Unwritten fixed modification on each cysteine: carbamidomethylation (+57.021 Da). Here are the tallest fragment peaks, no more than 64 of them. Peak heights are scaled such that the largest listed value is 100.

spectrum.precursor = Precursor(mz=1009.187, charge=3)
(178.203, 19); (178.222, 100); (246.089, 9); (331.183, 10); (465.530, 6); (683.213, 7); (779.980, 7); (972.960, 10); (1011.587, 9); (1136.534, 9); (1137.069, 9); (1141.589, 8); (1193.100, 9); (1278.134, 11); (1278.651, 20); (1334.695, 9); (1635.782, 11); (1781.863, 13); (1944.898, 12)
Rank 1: GMGILGLINLVYFSENYTSEAHQILSR (0.60)
Measured neutral mass: 3024.539 Da
Identified fragments:
(178.203, 19) = n/a; (178.222, 100) = n/a; (246.089, 9) = b3; (331.183, 10) = n/a; (465.530, 6) = n/a; (683.213, 7) = n/a; (779.980, 7) = n/a; (972.960, 10) = y16 2+; (1011.587, 9) = n/a; (1136.534, 9) = n/a; (1137.069, 9) = n/a; (1141.589, 8) = y10; (1193.100, 9) = n/a; (1278.134, 11) = n/a; (1278.651, 20) = n/a; (1334.695, 9) = n/a; (1635.782, 11) = n/a; (1781.863, 13) = n/a; (1944.898, 12) = y16

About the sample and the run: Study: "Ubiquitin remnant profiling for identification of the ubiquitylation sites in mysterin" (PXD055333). Species of origin: Homo sapiens. Recorded for this sample: strain: HEK293T; material: cells; genotype: mysterin RING finger and RZ finger mutant (H4014N/H4509A) overexpression; extract: K-ε-GG ubiquitin remnant peptide enrichment. Proteolysis was carried out with trypsin. Acquired on Orbitrap Fusion Lumos with HCD.